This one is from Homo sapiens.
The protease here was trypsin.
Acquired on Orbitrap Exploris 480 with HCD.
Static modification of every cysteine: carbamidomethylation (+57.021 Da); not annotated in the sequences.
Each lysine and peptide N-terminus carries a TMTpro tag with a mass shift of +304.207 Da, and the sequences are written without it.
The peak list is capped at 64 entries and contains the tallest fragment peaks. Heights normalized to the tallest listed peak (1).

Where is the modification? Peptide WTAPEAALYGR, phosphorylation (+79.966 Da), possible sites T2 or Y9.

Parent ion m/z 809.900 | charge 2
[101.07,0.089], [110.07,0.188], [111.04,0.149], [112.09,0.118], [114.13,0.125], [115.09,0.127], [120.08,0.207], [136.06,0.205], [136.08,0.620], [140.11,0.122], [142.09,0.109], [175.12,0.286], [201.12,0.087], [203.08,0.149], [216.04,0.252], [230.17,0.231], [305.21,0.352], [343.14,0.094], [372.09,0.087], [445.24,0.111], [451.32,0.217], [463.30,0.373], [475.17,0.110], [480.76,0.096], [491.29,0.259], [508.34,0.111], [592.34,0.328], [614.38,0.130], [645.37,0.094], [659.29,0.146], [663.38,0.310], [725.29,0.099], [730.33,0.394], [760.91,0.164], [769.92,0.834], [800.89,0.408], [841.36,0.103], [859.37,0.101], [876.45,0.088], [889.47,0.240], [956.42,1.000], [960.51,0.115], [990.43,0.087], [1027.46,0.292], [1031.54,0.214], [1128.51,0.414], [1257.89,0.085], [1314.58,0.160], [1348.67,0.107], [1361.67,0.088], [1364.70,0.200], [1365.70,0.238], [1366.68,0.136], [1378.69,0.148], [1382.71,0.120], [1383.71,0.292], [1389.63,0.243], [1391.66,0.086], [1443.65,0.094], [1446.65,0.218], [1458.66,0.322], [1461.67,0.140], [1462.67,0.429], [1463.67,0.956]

site: Y9 | peptide: WTAPEAALY[Phospho]GR. With the modification on Y9 there is a fit to b2 at 592.34, y6 at 730.33 and y8 at 956.42; with it on T2 there is not.

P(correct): 0.99
Matched peaks:
ion	m/z
y1	175.12
y3	475.17
y5	659.29
y6	730.33
y7	859.37
y8	956.42
y9	1027.46
y10	1128.51
b1	491.29
b2	592.34
b3	663.38
b5	889.47
b6	960.51
b7	1031.54
y7-18	841.36
b3-18	645.37
a1	463.30
precursor-98^2	760.91
precursor-18^2	800.89
int(PEAALY[Phospho])	725.29
immonium R-17	112.09
immonium Y	136.08
immonium Y(ph)	216.04
whole tag	305.21